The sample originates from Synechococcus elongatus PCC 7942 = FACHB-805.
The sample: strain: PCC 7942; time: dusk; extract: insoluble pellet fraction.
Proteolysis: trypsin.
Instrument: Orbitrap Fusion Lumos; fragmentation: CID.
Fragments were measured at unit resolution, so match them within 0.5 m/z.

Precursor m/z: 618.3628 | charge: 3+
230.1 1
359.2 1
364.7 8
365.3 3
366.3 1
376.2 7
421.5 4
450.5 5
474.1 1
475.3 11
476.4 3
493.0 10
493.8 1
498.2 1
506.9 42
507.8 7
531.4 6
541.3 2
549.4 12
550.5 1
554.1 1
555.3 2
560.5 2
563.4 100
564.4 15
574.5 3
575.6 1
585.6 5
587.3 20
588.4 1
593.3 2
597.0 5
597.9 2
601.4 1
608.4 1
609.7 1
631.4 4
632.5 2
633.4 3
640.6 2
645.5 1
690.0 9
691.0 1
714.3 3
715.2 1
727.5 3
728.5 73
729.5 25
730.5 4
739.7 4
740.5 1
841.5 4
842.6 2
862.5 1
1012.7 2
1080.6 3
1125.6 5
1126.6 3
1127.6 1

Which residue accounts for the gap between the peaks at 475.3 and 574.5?
The residue mass of valine (V) is 99.1, which matches the gap of 99.2.

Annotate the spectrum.
b8++ 563.4
y5 728.5
y5 iso1 729.5
y2 475.3
b11++ 690.0
y5++ 364.7
y1 376.2
b8 1125.6
y6++ 421.5
y6 841.5
y4 631.4
y2 iso1 476.4
b4 714.3
y3 574.5
b8 iso1 1126.6
y6 iso1 842.6
y4 iso1 632.5
b4 iso1 715.2
y3 iso1 575.6

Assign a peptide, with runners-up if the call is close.
1) [+229.1629]-EM[+15.9949]AHQGLLPGVVK[+229.1629] (confidence 0.99)